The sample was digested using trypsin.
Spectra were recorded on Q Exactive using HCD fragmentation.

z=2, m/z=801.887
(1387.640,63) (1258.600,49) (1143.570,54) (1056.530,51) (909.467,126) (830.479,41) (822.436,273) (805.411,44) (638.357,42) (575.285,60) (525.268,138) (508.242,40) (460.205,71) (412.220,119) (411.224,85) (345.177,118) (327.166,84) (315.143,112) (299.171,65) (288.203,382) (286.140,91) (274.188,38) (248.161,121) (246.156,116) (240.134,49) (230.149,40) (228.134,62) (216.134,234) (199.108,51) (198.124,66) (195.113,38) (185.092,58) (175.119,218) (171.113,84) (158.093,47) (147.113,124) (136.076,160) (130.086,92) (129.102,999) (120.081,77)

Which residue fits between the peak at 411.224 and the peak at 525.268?
The difference is 114.044, which corresponds to asparagine (N), residue mass 114.043.

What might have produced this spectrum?
SKEDSFSPSLNYTK
Chance of being right: 99%

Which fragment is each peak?
y1-H2O+ = 129.102, y7+ = 822.436, b2+ = 216.134, imm. Y = 136.076, y4+ = 525.268, y8+ = 909.467, y1+ = 147.113, y2+ = 248.161, internal PSLN = 412.220, b3+ = 345.177, y1-NH3+ = 130.086, y3+ = 411.224, b3-H2O+ = 327.166, imm. F = 120.081, b4+ = 460.205, b2-H2O+ = 198.124, y12+ = 1387.640, internal LN = 228.134, internal PSLNY = 575.285, internal SP = 185.092, y10+ = 1143.570, y9+ = 1056.530, b2-NH3+ = 199.108, y11+ = 1258.600, y7-NH3+ = 805.411, y5+ = 638.357, y4-NH3+ = 508.242, y2-H2O+ = 230.149